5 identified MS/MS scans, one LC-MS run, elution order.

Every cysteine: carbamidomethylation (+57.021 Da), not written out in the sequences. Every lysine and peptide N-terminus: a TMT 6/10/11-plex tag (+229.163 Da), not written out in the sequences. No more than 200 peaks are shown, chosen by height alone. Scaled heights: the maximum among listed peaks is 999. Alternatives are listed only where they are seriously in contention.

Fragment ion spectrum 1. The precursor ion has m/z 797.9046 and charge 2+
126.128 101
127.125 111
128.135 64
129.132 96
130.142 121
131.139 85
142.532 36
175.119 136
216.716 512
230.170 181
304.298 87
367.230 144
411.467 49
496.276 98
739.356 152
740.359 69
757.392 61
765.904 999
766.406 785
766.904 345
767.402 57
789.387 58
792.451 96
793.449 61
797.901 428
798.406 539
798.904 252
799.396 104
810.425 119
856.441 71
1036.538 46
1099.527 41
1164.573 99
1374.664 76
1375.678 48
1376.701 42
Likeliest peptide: HEAGDVM[+15.9949]GGHAIR
Confidence: very likely
Fragment matches:
765.904	p-CH4SO++
766.406	p-CH4SO++ 13C
798.406	p++ 13C
797.901	p++
766.904	p-CH4SO++ 13C2
798.904	p++ 13C2
230.170	intact tag
739.356	b5
367.230	b1
175.119	y1
130.142	reporter ion
127.125	reporter ion
126.128	reporter ion
1164.573	y12-CH4SO
496.276	b2
129.132	reporter ion
792.451	y8-CH4SO
131.139	reporter ion
856.441	y8
740.359	b5 13C
128.135	reporter ion
757.392	y7
793.449	y8-CH4SO 13C
789.387	p-NH3++
767.402	p-CH4SO++ 13C3
1099.527	y11

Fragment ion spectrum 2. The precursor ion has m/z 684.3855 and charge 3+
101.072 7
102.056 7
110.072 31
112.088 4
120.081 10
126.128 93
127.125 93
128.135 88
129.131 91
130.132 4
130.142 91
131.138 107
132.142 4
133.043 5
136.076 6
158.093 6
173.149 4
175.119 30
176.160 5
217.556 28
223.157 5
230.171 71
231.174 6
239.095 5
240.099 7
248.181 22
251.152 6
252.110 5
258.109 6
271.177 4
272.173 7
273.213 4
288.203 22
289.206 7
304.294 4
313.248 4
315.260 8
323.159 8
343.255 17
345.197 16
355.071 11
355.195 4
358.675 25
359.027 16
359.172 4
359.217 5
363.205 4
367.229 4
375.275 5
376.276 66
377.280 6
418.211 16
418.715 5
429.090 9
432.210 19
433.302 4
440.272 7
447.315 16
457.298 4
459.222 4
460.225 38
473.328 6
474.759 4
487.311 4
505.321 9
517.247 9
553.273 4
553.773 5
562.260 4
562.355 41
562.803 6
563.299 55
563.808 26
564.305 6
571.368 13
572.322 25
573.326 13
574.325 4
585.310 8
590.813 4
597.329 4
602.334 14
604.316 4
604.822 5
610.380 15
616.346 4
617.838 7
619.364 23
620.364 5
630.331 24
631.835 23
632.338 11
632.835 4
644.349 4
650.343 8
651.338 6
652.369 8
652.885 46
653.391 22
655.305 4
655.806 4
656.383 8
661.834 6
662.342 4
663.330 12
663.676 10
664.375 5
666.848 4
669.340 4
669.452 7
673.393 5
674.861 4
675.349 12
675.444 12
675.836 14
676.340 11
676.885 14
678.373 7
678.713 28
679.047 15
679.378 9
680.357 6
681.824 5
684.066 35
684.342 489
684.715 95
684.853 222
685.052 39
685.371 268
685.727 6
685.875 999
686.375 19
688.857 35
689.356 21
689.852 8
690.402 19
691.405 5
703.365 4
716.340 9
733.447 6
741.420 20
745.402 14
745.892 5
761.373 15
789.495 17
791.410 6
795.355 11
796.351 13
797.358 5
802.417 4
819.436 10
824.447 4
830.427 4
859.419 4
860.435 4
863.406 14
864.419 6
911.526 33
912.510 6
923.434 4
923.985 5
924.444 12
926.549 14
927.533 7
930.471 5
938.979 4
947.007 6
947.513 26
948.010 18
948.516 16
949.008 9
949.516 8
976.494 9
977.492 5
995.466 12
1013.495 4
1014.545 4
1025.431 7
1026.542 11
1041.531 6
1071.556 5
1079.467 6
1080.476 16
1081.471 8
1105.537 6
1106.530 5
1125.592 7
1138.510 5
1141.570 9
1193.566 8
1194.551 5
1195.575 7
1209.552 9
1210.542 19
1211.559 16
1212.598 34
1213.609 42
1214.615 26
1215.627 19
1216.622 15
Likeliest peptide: KYEMDHNIWK
Confidence: near certain
Fragment matches:
131.138	reporter ion
127.125	reporter ion
126.128	reporter ion
130.142	reporter ion
129.131	reporter ion
128.135	reporter ion
230.171	intact tag
376.276	y1
563.299	b5++
562.355	y2
688.857	b7++
110.072	imm(H)
678.713	p-NH3+++
631.835	b6++
689.356	b7++ 13C
789.495	y4
679.047	p-NH3+++ 13C
745.402	b8++
926.549	y5
675.444	y3
632.338	b6++ 13C
679.378	p-NH3+++ 13C2
689.852	b7++ 13C2
678.373	p-H2O+++
440.272	b3++
1125.592	b5
102.056	imm(E)
231.174	intact tag 13C
377.280	y1 13C
680.357	b7-NH3++
651.338	y8++
136.076	imm(Y)
132.142	reporter ion 13C
130.132	reporter ion
632.835	b6++ 13C2
Probably co-isolated: LNDMSCELR, charge 2, m/z 683.84; its peaks: y1 175.119, y2 288.203, b2 457.298, b3 572.322, b4 703.365, y6 795.355, b7 1079.467

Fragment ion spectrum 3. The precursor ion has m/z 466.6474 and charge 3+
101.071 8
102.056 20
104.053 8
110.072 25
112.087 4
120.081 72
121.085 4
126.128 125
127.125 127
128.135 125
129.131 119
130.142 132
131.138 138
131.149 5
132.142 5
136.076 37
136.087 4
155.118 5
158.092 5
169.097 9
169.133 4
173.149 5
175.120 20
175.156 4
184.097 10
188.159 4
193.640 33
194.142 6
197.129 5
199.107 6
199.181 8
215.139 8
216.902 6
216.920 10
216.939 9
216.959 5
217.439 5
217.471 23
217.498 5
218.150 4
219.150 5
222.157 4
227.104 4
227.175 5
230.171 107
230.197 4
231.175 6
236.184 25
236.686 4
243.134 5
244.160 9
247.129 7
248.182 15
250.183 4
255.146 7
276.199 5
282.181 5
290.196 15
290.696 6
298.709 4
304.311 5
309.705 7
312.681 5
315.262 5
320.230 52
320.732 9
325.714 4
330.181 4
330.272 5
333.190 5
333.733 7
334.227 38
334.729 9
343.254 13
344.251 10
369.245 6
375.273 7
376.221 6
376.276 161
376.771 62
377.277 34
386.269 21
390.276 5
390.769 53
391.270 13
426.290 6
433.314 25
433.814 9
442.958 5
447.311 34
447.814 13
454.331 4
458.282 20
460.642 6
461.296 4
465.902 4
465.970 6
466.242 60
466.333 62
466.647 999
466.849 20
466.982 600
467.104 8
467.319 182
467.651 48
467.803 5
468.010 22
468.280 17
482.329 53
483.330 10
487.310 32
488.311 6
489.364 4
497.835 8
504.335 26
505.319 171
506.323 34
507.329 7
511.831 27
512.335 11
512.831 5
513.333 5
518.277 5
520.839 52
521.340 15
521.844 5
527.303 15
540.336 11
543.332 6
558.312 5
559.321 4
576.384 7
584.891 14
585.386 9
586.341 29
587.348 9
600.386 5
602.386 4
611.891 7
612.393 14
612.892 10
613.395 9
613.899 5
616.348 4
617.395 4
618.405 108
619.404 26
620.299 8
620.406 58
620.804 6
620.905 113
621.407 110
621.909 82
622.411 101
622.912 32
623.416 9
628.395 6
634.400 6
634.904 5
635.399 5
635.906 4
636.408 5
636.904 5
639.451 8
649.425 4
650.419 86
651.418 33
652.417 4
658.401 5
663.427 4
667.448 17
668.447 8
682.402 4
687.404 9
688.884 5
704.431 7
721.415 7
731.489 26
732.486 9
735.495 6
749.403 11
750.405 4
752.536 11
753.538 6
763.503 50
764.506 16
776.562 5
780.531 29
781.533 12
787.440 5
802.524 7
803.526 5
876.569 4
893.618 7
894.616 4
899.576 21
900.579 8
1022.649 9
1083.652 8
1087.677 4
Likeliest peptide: RLPALLEK
Confidence: near certain
Fragment matches:
466.647	p+++
466.982	p+++ 13C
467.319	p+++ 13C2
505.319	y2
376.276	y1
131.138	reporter ion
130.142	reporter ion
127.125	reporter ion
126.128	reporter ion
128.135	reporter ion
129.131	reporter ion
618.405	y3
230.171	intact tag
650.419	b4-NH3
390.769	b5++
482.329	b2-NH3
763.503	b5-NH3
467.651	p+++ 13C3
334.227	b4++
447.311	b6++
377.277	y1 13C
506.323	y2 13C
193.640	b1++
651.418	b4-NH3 13C
487.310	y2-H2O
780.531	b5
511.831	b7++
619.404	y3 13C
731.489	y4
899.576	y6
386.269	b1
102.056	imm(E)
667.448	b4
764.506	b5-NH3 13C
290.196	b3-NH3++
447.814	b6++ 13C
391.270	b5++ 13C
781.533	b5 13C
512.335	b7++ 13C
752.536	a5
483.330	b2-NH3 13C
169.097	int(PA)
732.486	y4 13C
1022.649	b7
334.729	b4++ 13C
244.160	y2-H2O++
639.451	a4
215.139	int(LE-CO)
199.181	int(LL-CO)
497.835	y7-H2O++
668.447	b4 13C
900.579	y6 13C
802.524	y5
309.705	y3++
507.329	y2 13C2
893.618	b6
460.642	p-H2O+++
290.696	b3-NH3++ 13C
231.175	intact tag 13C
753.538	a5 13C
488.311	y2-H2O 13C
194.142	b1++ 13C
243.134	int(LE)
131.149	reporter ion
803.526	y5 13C
132.142	reporter ion 13C
282.181	int(LPA)
227.175	int(LL)
325.714	b4-NH3++
298.709	b3++
652.417	b4-NH3 13C2
112.087	imm(R-NH3)
250.183	b2++
894.616	b6 13C

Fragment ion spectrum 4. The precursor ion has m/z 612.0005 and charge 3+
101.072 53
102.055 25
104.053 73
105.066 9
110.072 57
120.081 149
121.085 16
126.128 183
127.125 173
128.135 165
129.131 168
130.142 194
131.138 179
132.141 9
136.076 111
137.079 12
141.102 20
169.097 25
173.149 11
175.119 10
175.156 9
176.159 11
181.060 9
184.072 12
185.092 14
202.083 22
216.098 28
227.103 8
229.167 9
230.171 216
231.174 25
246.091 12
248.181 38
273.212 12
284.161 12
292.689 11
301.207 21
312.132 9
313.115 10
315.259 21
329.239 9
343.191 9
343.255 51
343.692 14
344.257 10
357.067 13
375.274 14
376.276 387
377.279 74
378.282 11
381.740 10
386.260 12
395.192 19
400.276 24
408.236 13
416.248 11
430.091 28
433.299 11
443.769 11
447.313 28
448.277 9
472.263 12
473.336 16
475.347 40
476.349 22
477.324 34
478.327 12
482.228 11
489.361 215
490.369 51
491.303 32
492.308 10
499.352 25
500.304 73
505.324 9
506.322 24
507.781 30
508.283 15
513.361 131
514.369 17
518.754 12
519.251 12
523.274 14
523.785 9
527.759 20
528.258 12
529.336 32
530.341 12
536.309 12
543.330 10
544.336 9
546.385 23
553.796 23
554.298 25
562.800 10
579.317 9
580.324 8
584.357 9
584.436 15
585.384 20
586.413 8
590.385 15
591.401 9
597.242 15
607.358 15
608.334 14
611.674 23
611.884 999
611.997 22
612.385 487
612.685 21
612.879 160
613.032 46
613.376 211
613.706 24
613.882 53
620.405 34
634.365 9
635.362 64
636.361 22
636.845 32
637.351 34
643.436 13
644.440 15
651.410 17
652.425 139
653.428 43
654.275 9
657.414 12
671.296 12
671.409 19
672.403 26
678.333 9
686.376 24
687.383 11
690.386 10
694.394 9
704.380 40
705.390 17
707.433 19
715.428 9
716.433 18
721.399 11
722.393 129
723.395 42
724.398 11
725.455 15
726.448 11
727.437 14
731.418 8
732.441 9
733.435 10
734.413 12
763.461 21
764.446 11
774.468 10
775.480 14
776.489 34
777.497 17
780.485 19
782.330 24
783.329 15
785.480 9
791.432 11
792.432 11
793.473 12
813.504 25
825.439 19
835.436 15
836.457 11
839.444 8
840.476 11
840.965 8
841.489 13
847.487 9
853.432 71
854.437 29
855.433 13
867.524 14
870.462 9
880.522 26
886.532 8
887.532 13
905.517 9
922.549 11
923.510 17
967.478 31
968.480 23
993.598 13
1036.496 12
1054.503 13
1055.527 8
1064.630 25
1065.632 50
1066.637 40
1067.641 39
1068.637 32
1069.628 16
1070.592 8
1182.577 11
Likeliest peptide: LYESMNSQYLK
Confidence: near certain
Fragment matches:
376.276	y1
230.171	intact tag
489.361	y2
130.142	reporter ion
126.128	reporter ion
131.138	reporter ion
127.125	reporter ion
129.131	reporter ion
128.135	reporter ion
652.425	y3
722.393	b4
136.076	imm(Y)
377.279	y1 13C
104.053	imm(M)
853.432	b5
635.362	b3
101.072	imm(Q)
343.255	b1
490.369	y2 13C
653.428	y3 13C
723.395	b4 13C
704.380	b4-H2O
967.478	b6
854.437	b5 13C
216.098	int(SQ)
102.055	imm(E)
231.174	intact tag 13C
506.322	b2
968.480	b6 13C
636.361	b3 13C
611.997	p+++
202.083	int(NS)
315.259	a1
763.461	y4-NH3
825.439	a5
780.485	y4
705.390	b4-H2O 13C
867.524	y5
855.433	b5 13C2
1054.503	b7
1036.496	b7-H2O
246.091	int(MN)
137.079	imm(Y) 13C
184.072	int(NS-H2O)
378.282	y1 13C2
724.398	b4 13C2
1182.577	b8
344.257	b1 13C
132.141	reporter ion 13C
694.394	a4

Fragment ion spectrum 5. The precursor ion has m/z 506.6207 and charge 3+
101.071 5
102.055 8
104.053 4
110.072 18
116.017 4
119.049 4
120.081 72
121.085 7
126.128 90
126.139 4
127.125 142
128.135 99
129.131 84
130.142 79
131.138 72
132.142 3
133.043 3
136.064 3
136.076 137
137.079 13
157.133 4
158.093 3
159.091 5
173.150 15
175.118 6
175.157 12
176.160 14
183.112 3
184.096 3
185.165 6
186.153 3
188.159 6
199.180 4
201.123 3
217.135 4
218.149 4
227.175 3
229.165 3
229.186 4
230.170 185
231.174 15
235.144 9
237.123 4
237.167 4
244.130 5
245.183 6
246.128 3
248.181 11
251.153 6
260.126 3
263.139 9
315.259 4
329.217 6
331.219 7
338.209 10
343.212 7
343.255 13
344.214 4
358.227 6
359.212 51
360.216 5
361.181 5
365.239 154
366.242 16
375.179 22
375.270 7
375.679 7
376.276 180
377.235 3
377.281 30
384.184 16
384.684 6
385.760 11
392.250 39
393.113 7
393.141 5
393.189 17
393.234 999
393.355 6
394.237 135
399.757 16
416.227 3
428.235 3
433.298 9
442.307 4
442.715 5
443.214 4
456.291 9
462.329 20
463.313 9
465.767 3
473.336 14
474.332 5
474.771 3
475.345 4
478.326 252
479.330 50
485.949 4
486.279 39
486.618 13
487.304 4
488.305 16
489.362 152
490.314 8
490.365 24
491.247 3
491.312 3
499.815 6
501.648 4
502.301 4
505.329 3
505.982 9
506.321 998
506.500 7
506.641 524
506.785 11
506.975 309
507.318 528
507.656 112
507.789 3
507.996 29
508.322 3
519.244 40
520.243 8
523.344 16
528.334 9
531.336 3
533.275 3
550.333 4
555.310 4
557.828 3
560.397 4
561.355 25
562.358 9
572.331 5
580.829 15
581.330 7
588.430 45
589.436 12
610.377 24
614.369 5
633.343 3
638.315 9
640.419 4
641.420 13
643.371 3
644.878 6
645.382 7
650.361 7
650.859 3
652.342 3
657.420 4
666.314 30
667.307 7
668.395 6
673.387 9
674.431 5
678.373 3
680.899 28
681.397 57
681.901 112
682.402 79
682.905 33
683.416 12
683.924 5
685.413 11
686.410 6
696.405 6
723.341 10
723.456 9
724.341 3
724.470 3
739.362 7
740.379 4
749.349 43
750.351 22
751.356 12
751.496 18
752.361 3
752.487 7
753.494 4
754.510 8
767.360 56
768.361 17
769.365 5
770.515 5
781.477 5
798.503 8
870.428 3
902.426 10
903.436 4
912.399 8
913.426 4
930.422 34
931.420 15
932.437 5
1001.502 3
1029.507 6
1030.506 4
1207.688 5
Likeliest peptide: ECFTYVLK
Confidence: near certain
Fragment matches:
230.170	intact tag
376.276	y1
489.362	y2
127.125	reporter ion
136.076	imm(Y)
128.135	reporter ion
126.128	reporter ion
129.131	reporter ion
130.142	reporter ion
120.081	imm(F)
131.138	reporter ion
767.360	b4
359.212	b1
588.430	y3
749.349	b4-H2O
519.244	b2
930.422	b5
666.314	b3
377.281	y1 13C
490.365	y2 13C
750.351	b4-H2O 13C
751.496	y4
768.361	b4 13C
231.174	intact tag 13C
931.420	b5 13C
137.079	imm(Y) 13C
589.436	y3 13C
751.356	b4-H2O 13C2
902.426	a5
638.315	a3
102.055	imm(E)
520.243	b2 13C
739.362	a4
331.219	a1
121.085	imm(F) 13C
245.183	y2++
1029.507	b6
360.216	b1 13C
769.365	b4 13C2
1030.506	b6 13C
903.436	a5 13C
133.043	imm(C(cam))
491.247	a2
1001.502	a6
752.361	b4-H2O 13C3
132.142	reporter ion 13C

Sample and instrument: Origin (species): Rattus norvegicus. Recorded for this sample: material: adenohypophysis; multiplexed conditions: negative control and GnRH (gonadorelin) treated. The protease here was trypsin. Spectra were acquired by HCD fragmentation; the instrument was Q Exactive HF.